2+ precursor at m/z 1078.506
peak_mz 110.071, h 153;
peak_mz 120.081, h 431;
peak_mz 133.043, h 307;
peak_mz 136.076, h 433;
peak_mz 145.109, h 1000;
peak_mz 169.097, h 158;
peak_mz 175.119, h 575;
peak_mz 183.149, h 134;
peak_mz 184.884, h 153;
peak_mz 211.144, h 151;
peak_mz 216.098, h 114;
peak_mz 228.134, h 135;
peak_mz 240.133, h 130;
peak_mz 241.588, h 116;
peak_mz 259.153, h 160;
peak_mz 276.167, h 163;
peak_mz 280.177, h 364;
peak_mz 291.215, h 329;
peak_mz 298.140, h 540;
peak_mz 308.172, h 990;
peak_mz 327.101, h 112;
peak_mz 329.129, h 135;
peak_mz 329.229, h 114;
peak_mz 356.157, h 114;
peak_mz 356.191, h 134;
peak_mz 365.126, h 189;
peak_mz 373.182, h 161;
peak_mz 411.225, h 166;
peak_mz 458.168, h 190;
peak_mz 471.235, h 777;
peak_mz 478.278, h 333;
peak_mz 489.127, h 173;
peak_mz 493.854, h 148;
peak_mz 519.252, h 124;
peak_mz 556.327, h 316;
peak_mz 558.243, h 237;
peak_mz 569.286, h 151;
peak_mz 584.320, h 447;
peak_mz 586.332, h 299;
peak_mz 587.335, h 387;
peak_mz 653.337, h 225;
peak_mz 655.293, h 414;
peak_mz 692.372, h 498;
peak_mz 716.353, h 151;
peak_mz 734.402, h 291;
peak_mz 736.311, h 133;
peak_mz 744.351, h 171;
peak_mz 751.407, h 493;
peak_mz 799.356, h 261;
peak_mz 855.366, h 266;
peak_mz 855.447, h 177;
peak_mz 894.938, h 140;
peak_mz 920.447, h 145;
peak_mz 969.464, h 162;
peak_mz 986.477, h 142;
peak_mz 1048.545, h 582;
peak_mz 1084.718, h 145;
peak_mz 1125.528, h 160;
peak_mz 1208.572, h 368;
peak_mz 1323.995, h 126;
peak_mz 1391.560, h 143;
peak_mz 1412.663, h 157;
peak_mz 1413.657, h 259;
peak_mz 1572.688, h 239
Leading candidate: (itraq4)-YYLC(cam)GFC(cam)PAELFTNTR
Reliability: near certain, 99%
Molecular formula: C95[13C]3H142N23[15N]O27S2
Theoretical neutral mass: 2154.9989 Da
Share of listed intensity explained: 56%
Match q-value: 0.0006
From protein: Luc7-like protein 3 (Luc7l3, Q5SUF2)
Species: Mus musculus
Neutral mass: 2154.997 Da
Annotation: 120.08 = F immonium | 133.04 = C(cam) immonium | 136.08 = Y immonium | 145.11 = whole tag | 175.12 = y1 | 276.17 = y2 | 280.18 = a1 | 298.14 = int PAE | 308.17 = b1 | 329.13 = int C(cam)PA | 365.13 = int C(cam)GF | 373.18 = y3-NH3 | 411.23 = int PAEL | 458.17 = int C(cam)PAE | 471.24 = b2 | 556.33 = a3 | 584.32 = b3 | 716.35 = a4 | 744.35 = b4 | 751.41 = y6 | 1048.55 = y9 | 1208.57 = y10 | 1412.66 = y12 | 1413.66 = y12 13C | 1572.69 = y13

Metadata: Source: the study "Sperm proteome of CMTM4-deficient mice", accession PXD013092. The sample is from Mus musculus. Sample details: material: sperm; itraq mix: Cmtm4 knockout and wild type. Digestion: trypsin. What were the spectra measured on? Q Exactive.